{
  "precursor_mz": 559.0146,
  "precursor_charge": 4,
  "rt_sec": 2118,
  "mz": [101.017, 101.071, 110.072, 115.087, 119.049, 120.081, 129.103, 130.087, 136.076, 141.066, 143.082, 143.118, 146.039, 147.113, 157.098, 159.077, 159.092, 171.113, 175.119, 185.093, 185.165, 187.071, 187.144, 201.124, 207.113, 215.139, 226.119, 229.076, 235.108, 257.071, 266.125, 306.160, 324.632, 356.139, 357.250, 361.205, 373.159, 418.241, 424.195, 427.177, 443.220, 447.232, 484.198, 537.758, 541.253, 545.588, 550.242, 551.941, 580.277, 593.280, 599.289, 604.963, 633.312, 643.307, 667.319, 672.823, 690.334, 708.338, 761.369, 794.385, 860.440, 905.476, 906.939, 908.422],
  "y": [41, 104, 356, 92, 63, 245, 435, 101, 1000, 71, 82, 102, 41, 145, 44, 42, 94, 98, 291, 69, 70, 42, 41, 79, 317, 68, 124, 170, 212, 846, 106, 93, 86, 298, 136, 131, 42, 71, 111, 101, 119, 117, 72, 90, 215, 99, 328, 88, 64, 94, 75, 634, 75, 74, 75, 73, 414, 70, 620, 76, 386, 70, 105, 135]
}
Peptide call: YAADPQDKHWLAEQHHMR
How sure: high
Modifications: none | Elemental formula: C98H141N31O28S | Monoisotopic mass: 2232.0283 Da | Precursor mass error: +0.4 ppm | Protein's organism: Homo sapiens
Assignments: imm Q 101.071; imm H 110.072; imm Y 136.076; imm W 159.092; y1 175.119; a2 207.113; b2 235.108; y2 306.160; y3 443.220; y4 580.277; y14+++ 604.963; b16+++ 643.307; y10++ 672.823; y5 708.338; y12++ 794.385; y14++ 906.939; y7 908.422

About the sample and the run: Sample source (organism): Homo sapiens. The sample: material: bladder tissue; method: LC-MS/MS, Q Exactive HF. The proteins underwent trypsin digestion. Fragmentation: HCD.